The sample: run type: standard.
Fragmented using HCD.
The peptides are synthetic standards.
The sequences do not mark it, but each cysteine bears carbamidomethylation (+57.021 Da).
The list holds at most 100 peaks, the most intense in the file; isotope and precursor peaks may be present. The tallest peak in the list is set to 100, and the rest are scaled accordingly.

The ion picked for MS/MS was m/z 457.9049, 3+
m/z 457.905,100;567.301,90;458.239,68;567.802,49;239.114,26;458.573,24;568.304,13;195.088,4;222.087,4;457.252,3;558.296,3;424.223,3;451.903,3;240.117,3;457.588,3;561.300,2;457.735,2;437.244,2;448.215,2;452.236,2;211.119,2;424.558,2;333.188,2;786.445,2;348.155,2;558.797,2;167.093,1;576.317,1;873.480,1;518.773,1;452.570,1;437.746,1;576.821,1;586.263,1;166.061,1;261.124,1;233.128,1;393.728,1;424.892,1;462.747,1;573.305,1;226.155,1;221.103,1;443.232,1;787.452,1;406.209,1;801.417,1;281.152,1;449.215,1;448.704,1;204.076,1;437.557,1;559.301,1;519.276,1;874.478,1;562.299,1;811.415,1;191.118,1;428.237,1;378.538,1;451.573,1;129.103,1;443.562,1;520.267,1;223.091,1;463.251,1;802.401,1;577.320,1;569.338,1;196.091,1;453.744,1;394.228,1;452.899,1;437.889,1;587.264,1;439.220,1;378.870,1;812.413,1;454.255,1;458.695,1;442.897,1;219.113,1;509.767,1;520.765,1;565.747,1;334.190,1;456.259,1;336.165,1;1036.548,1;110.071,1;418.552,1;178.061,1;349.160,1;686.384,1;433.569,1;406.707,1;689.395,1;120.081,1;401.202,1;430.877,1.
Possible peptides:
#1 THPYSPKIDGTR [very high, 99%]
PTMs: none
Molecular formula: C60H94N18O19
Calculated mass: 1370.6943 Da
Error: -1.0 ppm
Share of listed intensity explained: 93%
Observed mass: 1370.693 Da
Residues the ladder does not order: G10-R12
Peak assignments: y3+ at 333.188; y4+ at 448.215; y5+ at 561.300; y5++ at 281.152; y6+ at 689.395; y7+ at 786.445; y7++ at 393.728; y8+ at 873.480; y8++ at 437.244; y9+ at 1036.548; y9++ at 518.773; y10++ at 567.301; y10+++ at 378.538; y11+++ at 424.223; b2+ at 239.114; b3+ at 336.165; b5+ at 586.263; b7+ at 811.415; b7++ at 406.209; b8++ at 462.747; b9++ at 520.267; y8-H2O++ at 428.237; y9-H2O++ at 509.767; y10-H2O++ at 558.296; b2-H2O+ at 221.103; b8-H2O++ at 453.744; a2+ at 211.119; precursor-H2O+++ at 451.903; precursor+++ at 457.905; int(PK) at 226.155; int(PY-CO) at 233.128; int(PY) at 261.124; int(PYS) at 348.155; int(PYSPK) at 573.305; int(PYSPKI) at 686.384; immonium H at 110.071; b2+ iso1 at 240.117; y3+ iso1 at 334.190; int(PYS) iso1 at 349.160; y10+++ iso1 at 378.870; y7++ iso1 at 394.228; b7++ iso1 at 406.707; y11+++ iso1 at 424.558; y11+++ iso2 at 424.892; y8++ iso1 at 437.746; y4+ iso1 at 449.215; precursor-H2O+++ iso1 at 452.236; precursor-H2O+++ iso2 at 452.570; precursor+++ iso1 at 458.239; precursor+++ iso2 at 458.573; b8++ iso1 at 463.251; y9++ iso1 at 519.276; b9++ iso1 at 520.765; y10-H2O++ iso1 at 558.797; y10-H2O++ iso2 at 559.301; y5+ iso1 at 562.299; y10++ iso1 at 567.802; y10++ iso2 at 568.304; b5+ iso1 at 587.264; y7+ iso1 at 787.452; b7+ iso1 at 812.413; y8+ iso1 at 874.478